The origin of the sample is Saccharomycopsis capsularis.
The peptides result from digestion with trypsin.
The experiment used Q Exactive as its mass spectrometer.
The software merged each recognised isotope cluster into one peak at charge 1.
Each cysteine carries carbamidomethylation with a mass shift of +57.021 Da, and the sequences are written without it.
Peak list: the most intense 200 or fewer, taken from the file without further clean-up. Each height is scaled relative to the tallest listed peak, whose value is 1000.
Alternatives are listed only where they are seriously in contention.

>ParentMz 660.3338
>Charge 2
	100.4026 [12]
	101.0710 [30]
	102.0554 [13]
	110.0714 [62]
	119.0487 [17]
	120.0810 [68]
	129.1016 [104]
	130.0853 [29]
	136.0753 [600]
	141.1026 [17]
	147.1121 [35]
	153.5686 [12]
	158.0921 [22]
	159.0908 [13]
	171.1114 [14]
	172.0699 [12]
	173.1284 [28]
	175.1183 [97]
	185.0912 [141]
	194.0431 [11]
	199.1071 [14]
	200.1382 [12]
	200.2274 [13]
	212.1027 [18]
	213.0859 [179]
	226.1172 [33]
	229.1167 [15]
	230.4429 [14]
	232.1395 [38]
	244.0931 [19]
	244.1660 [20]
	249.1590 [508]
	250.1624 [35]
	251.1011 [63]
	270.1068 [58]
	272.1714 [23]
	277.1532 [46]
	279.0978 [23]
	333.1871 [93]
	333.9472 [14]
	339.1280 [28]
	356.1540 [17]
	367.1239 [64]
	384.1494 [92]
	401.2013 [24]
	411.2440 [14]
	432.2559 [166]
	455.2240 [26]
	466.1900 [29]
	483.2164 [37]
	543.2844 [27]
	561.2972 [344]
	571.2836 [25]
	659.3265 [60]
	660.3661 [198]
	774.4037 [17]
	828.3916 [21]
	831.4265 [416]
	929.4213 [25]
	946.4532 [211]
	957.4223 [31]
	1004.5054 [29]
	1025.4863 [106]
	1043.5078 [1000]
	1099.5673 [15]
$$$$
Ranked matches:
* YLPDGNVEVTGR (confident)
PTMs: none
Mass error: +1.0 ppm
Cleavages seen: 9 of 11
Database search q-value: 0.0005
Protein: Alpha-aminoadipate reductase (DASC09_018880, A0AAV5QI91)
Position in protein: 659-670
Stretches of unproven order: Y1-L2, N6-V7
Ions assigned: 102.0554 [imm. E]; 136.0753 [imm. Y]; 158.0921 [y1-17]; 172.0699 [int(GN)]; 175.1183 [y1]; 185.0912 [int(PD-28)]; 213.0859 [int(PD)]; 229.1167 [int(VE)]; 232.1395 [y2]; 249.1590 [a2]; 250.1624 [a2 13C]; 270.1068 [int(PDG)]; 277.1532 [b2]; 333.1871 [y3]; 384.1494 [int(PDGN)]; 432.2559 [y4]; 483.2164 [int(PDGNV)]; 543.2844 [y5-18]; 561.2972 [y5]; 774.4037 [y7]; 831.4265 [y8]; 929.4213 [y9-17]; 946.4532 [y9]; 1043.5078 [y10]